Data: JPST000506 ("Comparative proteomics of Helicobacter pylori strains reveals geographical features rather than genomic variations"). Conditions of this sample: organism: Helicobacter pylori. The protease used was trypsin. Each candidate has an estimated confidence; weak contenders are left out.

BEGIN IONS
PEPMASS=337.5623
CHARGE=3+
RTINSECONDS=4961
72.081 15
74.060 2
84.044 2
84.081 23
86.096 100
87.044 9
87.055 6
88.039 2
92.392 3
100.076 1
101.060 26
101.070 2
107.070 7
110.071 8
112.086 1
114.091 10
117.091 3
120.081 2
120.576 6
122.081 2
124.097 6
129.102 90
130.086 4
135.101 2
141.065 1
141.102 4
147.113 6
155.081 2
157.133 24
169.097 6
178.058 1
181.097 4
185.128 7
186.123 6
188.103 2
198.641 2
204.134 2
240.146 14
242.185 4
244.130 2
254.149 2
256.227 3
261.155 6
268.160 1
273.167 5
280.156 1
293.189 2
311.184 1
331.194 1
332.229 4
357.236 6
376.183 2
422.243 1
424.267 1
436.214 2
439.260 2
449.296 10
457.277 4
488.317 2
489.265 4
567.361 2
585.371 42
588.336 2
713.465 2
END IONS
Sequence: IALKPGVK[+57.0215]K
Confidence: 90%
Modifications: carbamidomethylation on K8
Chemical formula: C47H87N13O11
Precursor error: +0.3 ppm
Matched intensity: 66%
Cleavages seen: 7 of 8
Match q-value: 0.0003
Measured neutral mass: 1009.665 Da
Fragment assignments:
m/z 72.081: Imm-V
m/z 74.060: y1++
m/z 84.081: Imm-K-NH3
m/z 86.096: Imm-L/I
m/z 129.102: y1-H2O
m/z 130.086: y1-NH3
m/z 147.113: y1
m/z 155.081: int. PG
m/z 157.133: a2
m/z 185.128: b2
m/z 242.185: int. LK
m/z 254.149: int. PGV
m/z 293.189: y5++
m/z 332.229: y2
m/z 357.236: y6++
m/z 449.296: y8++
m/z 488.317: y4
m/z 585.371: y5
m/z 713.465: y6